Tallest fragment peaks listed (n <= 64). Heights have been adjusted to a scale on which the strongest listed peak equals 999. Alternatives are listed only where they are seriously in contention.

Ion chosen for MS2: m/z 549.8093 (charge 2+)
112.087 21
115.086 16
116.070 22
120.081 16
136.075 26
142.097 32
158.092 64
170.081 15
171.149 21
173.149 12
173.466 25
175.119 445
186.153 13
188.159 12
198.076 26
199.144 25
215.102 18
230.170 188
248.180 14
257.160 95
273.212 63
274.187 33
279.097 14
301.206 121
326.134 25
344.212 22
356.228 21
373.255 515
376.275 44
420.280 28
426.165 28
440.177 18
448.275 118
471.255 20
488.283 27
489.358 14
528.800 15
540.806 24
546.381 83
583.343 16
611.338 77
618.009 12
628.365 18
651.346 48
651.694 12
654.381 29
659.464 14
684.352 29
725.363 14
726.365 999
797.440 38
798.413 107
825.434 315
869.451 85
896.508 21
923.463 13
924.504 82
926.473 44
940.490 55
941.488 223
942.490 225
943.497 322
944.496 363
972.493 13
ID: [TMT6plex]-AFYDVVR
Posterior probability: 99%
Chemical formula: C49[13C]4H80N11[15N]O13
Calculated monoisotopic mass: 1097.6072 Da
Precursor error: -2.9 ppm
Bond coverage: 6 of 6
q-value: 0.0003
Protein match: Ras-like protein (CTHT_0051640, G0SDF9)
Position in protein: 176-182
Taxon: Chaetomium thermophilum
Observed mass: 1097.604 Da
Order taken from the database: none
Peak assignments: immonium R-NH3 at 112.087; immonium F at 120.081; immonium Y at 136.075; y1-NH3+ at 158.092; internal-VV-CO at 171.149; y1+ at 175.119; internal-VV at 199.144; internal-DV at 215.102; intact tag at 230.170; y2-NH3+ at 257.160; a1+ at 273.212; y2+ at 274.187; internal-YD at 279.097; b1+ at 301.206; y3-NH3+ at 356.228; y3+ at 373.255; a2+ at 420.280; internal-FYD at 426.165; b2+ at 448.275; y4-NH3+ at 471.255; y4+ at 488.283; prec-H2O++ at 540.806; a3+ at 583.343; b3+ at 611.338; y5+ at 651.346; b4+ at 726.365; a5+ at 797.440; y6+ at 798.413; b5+ at 825.434; a6+ at 896.508; b6+ at 924.504

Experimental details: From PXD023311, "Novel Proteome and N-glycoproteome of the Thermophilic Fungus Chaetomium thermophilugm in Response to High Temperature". Species: Thermochaetoides thermophila. Recorded for this sample: strain: CGMCC 3.17990; material: mycelium; medium: CCM medium; time: 3 days growth; temperature: 30, 50 and 55 °C mixed in one TMT set; fraction: 11. Enzymatic digestion was performed using trypsin. How were the spectra acquired? On Q Exactive Plus, using HCD.